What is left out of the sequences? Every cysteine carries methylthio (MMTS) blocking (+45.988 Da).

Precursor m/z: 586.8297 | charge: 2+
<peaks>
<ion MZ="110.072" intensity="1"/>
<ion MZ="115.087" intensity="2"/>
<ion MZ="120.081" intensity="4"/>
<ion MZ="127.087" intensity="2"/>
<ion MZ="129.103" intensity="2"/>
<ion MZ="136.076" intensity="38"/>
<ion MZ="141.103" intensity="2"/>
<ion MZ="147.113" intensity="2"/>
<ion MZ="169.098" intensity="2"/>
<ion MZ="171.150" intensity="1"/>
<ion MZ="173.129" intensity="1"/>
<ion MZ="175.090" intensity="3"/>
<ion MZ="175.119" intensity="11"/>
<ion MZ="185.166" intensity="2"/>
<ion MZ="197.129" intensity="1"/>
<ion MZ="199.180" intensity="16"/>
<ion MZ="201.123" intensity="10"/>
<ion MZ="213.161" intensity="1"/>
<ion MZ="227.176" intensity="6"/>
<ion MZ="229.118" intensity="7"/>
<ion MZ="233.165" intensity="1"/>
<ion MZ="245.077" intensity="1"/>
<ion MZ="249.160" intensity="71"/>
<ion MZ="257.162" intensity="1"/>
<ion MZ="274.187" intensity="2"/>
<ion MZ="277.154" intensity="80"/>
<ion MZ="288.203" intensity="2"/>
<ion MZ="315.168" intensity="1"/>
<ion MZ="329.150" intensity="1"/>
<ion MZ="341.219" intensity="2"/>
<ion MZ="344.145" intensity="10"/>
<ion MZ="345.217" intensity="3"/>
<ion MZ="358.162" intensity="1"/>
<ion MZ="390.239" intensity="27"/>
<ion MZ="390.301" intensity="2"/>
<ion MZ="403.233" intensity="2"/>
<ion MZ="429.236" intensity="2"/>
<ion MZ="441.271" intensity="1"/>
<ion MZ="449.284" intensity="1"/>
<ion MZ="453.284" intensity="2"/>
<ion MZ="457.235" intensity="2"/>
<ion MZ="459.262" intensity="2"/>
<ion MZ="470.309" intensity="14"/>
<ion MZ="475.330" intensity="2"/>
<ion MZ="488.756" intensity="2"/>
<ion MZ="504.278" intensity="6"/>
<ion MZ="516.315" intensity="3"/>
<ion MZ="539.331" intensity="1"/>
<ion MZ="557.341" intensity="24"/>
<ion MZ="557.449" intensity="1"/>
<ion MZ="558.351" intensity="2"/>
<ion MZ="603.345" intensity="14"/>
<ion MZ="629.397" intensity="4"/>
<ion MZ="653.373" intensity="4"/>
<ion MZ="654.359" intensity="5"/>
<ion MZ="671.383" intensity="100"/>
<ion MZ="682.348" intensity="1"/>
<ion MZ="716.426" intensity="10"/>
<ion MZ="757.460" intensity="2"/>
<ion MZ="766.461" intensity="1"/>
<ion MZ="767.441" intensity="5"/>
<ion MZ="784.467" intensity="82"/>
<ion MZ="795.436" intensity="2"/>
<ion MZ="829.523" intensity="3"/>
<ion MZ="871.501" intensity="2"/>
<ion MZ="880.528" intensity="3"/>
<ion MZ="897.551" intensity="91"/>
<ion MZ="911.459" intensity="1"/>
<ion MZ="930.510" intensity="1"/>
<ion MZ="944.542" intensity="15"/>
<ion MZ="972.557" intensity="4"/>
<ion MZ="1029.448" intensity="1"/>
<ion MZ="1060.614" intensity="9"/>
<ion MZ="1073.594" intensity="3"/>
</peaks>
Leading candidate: VEDLIVSELR
Chance of being right: 90%
Modifications: none
Theoretical neutral mass: 1171.6449 Da
Organism: Rattus norvegicus
Observed mass: 1171.645 Da
Residues the ladder does not order: S7-E8
Peaks accounted for: 944.54: y8 | 603.35: y5 | 175.12: y1 | 716.43: y6 | 344.15: b3 | 201.12: a2 | 229.12: b2 | 504.28: y4 | 1073.59: y9 | 829.52: y7 | 457.24: b4 | 288.20: y2 | 429.24: a4

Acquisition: The sample material stems from Rattus norvegicus. Conditions of this sample: strain: BXH6 recombinant inbred; material: liver; genotype: Tuft1 nonsense mutant. The proteins had been digested by trypsin. Acquisition: HCD on Orbitrap Exploris 480.